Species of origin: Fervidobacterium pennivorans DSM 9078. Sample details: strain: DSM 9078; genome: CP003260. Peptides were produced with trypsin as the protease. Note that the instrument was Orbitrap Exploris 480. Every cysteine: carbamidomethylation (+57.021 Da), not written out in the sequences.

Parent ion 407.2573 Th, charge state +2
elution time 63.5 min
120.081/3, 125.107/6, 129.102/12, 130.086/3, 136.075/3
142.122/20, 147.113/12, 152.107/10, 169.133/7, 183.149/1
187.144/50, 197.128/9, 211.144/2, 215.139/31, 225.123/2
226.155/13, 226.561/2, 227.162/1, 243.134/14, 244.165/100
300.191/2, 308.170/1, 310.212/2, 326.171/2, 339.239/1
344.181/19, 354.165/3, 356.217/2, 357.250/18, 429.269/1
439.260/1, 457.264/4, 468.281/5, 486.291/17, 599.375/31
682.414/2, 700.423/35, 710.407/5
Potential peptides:
1) LTIELPK	leaning
2) LTIEIPK	doubtful
Precursor neutral mass: 812.500 Da
Matched peaks (first sequence):
y(1) +K: 147.113
y(2) +P: 244.165
y(3) +L: 357.250
y(4) +E: 486.291
y(5) +I: 599.375
y(5)^2: 300.191
y(6) +T: 700.423
b(2) +LT: 215.139
b(4) +IE: 457.264
y(1)-18: 129.102
y(1)-17: 130.086
y(2)-18: 226.155
y(3)-18: 339.239
y(4)-18: 468.281
y(6)-18: 682.414
b(2)-18: 197.128
b(3)-18: 310.212
a(2): 187.144
a(4): 429.269
int. LP-28: 183.149
int. LP: 211.144
int. IE-18: 225.123
int. IE: 243.134
int. TIE-18: 326.171
int. TIE: 344.181
int. IEL: 356.217